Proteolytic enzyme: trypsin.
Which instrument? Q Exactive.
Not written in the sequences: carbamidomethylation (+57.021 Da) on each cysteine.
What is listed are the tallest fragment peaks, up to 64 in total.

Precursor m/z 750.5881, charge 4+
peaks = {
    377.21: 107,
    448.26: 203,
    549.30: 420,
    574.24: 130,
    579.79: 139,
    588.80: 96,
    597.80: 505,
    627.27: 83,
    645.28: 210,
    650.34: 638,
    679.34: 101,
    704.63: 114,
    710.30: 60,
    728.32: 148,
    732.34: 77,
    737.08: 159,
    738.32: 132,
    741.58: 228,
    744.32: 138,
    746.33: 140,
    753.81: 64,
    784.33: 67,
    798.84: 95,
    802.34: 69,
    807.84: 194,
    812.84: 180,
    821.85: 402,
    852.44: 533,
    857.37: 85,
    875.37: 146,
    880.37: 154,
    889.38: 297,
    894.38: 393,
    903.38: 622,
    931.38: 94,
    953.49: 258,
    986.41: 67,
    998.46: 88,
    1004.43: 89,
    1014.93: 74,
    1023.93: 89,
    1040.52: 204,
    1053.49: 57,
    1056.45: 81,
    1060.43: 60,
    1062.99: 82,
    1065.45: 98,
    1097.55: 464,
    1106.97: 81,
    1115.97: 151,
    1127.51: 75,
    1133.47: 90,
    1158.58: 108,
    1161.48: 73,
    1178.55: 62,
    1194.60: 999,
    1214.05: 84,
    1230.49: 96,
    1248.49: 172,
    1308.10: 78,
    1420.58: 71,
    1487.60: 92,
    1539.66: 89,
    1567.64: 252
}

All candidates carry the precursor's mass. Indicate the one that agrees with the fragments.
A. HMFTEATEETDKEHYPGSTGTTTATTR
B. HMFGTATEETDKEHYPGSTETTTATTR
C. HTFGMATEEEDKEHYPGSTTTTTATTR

C
Number of matched b and y ions: 5 for A, 14 for B and 24 for C.

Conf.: 99%
Marked peaks:
  377.21 y3
  448.26 y4
  549.30 y5
  574.24 b5
  588.80 y12-H2O^2+
  597.80 y12^2+
  627.27 b6-H2O
  645.28 b6
  650.34 y6
  679.34 y13^2+
  728.32 b7-H2O
  744.32 b13-H2O^2+
  746.33 b7
  812.84 b14-H2O^2+
  821.85 b14^2+
  852.44 y8
  857.37 b8-H2O
  875.37 b8
  894.38 b15-H2O^2+
  903.38 b15^2+
  953.49 y9
  986.41 b9-H2O
  998.46 y18^2+
  1004.43 b9
  1014.93 b18-H2O^2+
  1023.93 b18^2+
  1040.52 y10
  1062.99 y19^2+
  1065.45 b19-H2O^2+
  1097.55 y11
  1115.97 b20-H2O^2+
  1127.51 y20^2+
  1133.47 b10
  1194.60 y12
  1230.49 b11-H2O
  1248.49 b11
  1487.60 b13-H2O